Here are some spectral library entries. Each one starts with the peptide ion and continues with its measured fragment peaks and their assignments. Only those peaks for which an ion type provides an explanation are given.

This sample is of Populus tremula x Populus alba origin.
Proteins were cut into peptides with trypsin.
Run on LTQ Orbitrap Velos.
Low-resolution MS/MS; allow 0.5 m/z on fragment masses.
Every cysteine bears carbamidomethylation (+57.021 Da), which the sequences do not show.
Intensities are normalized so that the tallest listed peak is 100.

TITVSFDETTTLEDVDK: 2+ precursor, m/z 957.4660
476.35 33 y4
605.33 57 y5
606.42 26 y5 iso1
718.55 52 y6
819.57 54 y7
850.62 92 y15²⁺
907.25 36 y16²⁺
920.64 48 y8
1021.73 25 y9
1196.83 28 b11
1265.80 35 y11
1412.88 44 y12
1414.00 29 y12 iso1
1499.87 100 y13
1500.92 57 y13 iso1
P(correct): 99%

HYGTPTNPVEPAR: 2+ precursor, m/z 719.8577
273.14 15 a2
301.11 38 b2
343.29 13 y3
441.26 20 b4-H2O
459.25 15 b4
472.23 11 y4
490.96 11 y9²⁺
532.46 13 y10-H2O²⁺
771.40 11 b7
980.58 81 y9
981.60 47 y9 iso1
1081.72 10 y10
1096.66 14 b10
1097.60 9 b10 iso1
1138.72 100 y11
1139.67 58 y11 iso1
1301.75 15 y12
1302.63 9 y12 iso1
P(correct): 99%